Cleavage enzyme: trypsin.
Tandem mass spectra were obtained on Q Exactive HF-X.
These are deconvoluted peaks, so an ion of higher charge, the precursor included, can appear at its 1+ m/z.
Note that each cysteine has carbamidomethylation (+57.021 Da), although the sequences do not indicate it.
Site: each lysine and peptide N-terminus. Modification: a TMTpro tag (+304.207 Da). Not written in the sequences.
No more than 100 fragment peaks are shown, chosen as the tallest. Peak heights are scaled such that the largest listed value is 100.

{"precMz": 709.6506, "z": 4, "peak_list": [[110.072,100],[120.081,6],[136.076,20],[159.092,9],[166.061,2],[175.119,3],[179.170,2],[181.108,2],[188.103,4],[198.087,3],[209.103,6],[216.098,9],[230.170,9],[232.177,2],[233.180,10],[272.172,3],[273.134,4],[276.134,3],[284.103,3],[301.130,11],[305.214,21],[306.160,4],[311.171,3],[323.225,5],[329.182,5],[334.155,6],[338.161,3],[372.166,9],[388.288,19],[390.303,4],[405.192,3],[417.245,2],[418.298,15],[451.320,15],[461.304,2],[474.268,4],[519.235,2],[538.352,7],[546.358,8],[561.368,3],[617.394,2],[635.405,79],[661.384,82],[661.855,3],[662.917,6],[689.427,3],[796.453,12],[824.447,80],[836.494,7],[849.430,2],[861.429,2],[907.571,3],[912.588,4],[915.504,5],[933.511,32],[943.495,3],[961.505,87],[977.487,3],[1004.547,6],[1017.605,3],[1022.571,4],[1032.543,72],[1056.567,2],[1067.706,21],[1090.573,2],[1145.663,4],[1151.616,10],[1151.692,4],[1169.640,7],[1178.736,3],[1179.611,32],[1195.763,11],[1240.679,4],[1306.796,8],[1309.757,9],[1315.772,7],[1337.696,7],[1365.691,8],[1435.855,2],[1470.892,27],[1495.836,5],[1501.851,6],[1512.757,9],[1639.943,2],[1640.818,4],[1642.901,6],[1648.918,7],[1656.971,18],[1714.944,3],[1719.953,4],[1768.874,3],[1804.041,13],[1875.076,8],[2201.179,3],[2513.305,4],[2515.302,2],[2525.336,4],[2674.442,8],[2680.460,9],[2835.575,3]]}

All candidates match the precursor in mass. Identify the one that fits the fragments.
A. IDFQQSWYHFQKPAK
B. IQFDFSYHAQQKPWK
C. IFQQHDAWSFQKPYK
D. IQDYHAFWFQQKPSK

IQDYHAFWFQQKPSK (D). The counts of b and y ions that match are 2 for A, 3 for B, 2 for C and 21 for D.

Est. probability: 0.99
Assignments: immonium H at 110.072, immonium F at 120.081, immonium Y at 136.076, immonium W at 159.092, internal HA-CO at 181.108, internal HA at 209.103, internal YH-CO at 273.134, internal FQ at 276.134, internal YH at 301.130, cleaved tag at 305.214, internal FW-CO at 306.160, internal FW at 334.155, internal YHA at 372.166, a1 at 390.303, internal AFW at 405.192, b1 at 418.298, y1 at 451.320, internal YHAF at 519.235, y2 at 538.352, b2 at 546.358, internal QK at 561.368, y3-H2O at 617.394, y3 at 635.405, b3 at 661.384, internal QQK at 689.427, a4 at 796.453, b4 at 824.447, internal FQQK at 836.494, a5 at 933.511, b5-H2O at 943.495, b5 at 961.505, a6 at 1004.547, b6 at 1032.543, y4 at 1067.706, a7 at 1151.616, y5-NH3 at 1178.736, b7 at 1179.611, y5 at 1195.763, y6-NH3 at 1306.796, a8 at 1337.696, b8 at 1365.691, y7 at 1470.892, b9 at 1512.757, y8-NH3 at 1639.943, b10 at 1640.818, y8 at 1656.971, b11 at 1768.874, y9 at 1804.041, y10 at 1875.076, b12 at 2201.179, p at 2835.575